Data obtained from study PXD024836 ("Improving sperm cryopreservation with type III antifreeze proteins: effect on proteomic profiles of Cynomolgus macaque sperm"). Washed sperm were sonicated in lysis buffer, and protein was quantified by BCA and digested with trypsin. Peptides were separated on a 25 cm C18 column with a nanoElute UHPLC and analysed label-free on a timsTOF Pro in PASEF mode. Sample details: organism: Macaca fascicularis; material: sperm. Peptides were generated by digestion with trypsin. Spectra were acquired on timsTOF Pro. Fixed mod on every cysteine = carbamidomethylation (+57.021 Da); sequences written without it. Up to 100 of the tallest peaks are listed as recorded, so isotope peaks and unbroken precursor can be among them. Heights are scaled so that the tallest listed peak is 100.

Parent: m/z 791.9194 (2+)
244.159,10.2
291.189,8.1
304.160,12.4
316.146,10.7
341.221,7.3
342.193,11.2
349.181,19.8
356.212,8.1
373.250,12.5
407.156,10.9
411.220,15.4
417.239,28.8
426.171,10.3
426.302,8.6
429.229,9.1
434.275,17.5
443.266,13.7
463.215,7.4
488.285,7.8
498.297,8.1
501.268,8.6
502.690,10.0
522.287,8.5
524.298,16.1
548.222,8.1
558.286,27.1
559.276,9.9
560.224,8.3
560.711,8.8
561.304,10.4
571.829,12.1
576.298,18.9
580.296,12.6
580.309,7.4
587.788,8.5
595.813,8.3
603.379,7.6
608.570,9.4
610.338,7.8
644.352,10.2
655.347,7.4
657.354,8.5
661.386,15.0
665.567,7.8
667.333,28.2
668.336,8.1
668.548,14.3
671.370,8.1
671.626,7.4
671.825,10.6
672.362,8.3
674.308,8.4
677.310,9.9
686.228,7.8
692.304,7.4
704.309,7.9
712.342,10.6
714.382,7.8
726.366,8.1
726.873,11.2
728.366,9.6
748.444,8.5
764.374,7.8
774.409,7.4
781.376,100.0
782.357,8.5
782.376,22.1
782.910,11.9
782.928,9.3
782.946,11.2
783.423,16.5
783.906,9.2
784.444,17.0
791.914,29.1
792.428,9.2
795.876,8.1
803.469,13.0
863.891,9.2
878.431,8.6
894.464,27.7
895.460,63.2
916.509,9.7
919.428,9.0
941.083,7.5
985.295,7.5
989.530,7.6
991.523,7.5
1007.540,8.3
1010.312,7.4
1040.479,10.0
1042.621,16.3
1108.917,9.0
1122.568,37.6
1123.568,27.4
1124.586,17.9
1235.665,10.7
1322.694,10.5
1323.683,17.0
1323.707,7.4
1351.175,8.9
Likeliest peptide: LFSLDLLNSYLER, 0.99
Modified residues: none; Formula: C73H115N17O22; Calculated mass: 1581.8403 Da; Error: -10.1 ppm; Explained intensity: 39%; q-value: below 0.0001
Annotated peaks:
- y2, 304.160
- y3, 417.239
- y4, 580.309
- y5, 667.333
- y6, 781.376
- y7, 894.464
- y8, 1007.540
- y9, 1122.568
- y10, 1235.665
- y11, 1322.694
- b5, 576.298
- b8, 916.509
- y8-H2O, 989.530
- y12-H2O^2+, 726.366
- y12-NH3^2+, 726.873
- b4-H2O, 443.266
- b5-H2O, 558.286
- b6-H2O, 671.370
- b7-H2O, 784.444
- precursor-H2O^2+, 782.928
- precursor-NH3^2+, 783.423
- int. SLD, 316.146
- int. SLDL, 429.229
- int. FSLD, 463.215
- y5 iso1, 668.336
- y6 iso1, 782.376
- y9 iso1, 1123.568
- y11 iso1, 1323.707